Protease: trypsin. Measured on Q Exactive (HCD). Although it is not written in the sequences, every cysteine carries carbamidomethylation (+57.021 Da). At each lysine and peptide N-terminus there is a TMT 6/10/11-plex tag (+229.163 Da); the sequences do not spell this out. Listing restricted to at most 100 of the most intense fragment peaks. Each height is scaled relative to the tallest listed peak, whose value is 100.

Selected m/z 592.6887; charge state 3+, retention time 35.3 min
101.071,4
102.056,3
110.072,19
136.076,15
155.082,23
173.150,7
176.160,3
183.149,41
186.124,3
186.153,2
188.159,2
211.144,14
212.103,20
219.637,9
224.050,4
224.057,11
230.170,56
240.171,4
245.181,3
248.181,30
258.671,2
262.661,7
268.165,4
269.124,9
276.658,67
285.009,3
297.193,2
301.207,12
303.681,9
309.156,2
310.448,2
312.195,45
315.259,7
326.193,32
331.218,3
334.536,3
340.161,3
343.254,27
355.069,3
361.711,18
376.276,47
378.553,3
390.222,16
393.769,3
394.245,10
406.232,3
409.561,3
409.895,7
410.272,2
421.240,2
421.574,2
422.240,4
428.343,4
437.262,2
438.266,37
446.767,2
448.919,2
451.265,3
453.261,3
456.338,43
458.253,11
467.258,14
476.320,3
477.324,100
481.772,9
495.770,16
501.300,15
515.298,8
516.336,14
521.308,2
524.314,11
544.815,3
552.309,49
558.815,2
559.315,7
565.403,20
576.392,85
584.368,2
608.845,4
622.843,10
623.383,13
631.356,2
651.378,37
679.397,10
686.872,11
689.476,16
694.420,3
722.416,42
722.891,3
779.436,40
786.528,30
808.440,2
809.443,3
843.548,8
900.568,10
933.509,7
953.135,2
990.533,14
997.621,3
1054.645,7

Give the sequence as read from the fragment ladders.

Precursor neutral mass is 1775.044 Da (m/z 592.6887, charge state 3+).

y ions read from the C-terminal end; the starting point is water plus a proton (19.018):
y1 376.276: +357.258 = K(+229.16)
y2 477.324: +101.048 = T
y3 576.392: +99.068 = V
y4 689.476: +113.084 = L/I
y5 786.528: +97.052 = P
y6 843.548: +57.020 = G
y7 900.568: +57.020 = G
y8 997.621: +97.053 = P
y9 1054.645: +57.024 = G
From the final y ion to the whole peptide (MH+): 721.41 = unidentified residues

Series: b; read from: N-terminus; start: a proton (1.007):
b1 301.207: +300.200 = A with the terminal +229.16
b2 438.266: +137.059 = H
b3 552.309: +114.043 = N
b4 651.378: +99.069 = V
b5 722.416: +71.038 = A
b6 779.436: +57.020 = G
b8 933.509: +154.073 = maybe G + P; order not shown
b9 990.533: +57.024 = G

The matched peptide is AHNVAGPGGPIVTK, calculated mass 1775.046 Da. The steps do not tell L from I, so the letters chosen there are not shown by the ladders.

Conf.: 99%
Peaks accounted for:
477.32  y2
576.39  y3
276.66  b3++
230.17  tag ion
552.31  b3
376.28  y1
722.42  b5
183.15  int(PI-CO)
779.44  b6
651.38  b4
438.27  b2
326.19  b4++
786.53  y5
155.08  int(GP)
212.10  int(GPG)
110.07  immonium H
361.71  b5++
495.77  b9++
390.22  b6++
689.48  y4
990.53  b9
467.26  b8++
211.14  int(PI)
623.38  a4
301.21  b1
524.31  a3
458.25  b8-H2O++
900.57  y7
269.12  int(GPGG)
219.64  b2++
843.55  y6
1054.65  y9
933.51  b8
268.17  int(GPI)
422.24  int(PGGPI)
694.42  a5
997.62  y8
393.77  y5++
309.16  int(PGGP)
410.27  a2
521.31  int(PGGPIV)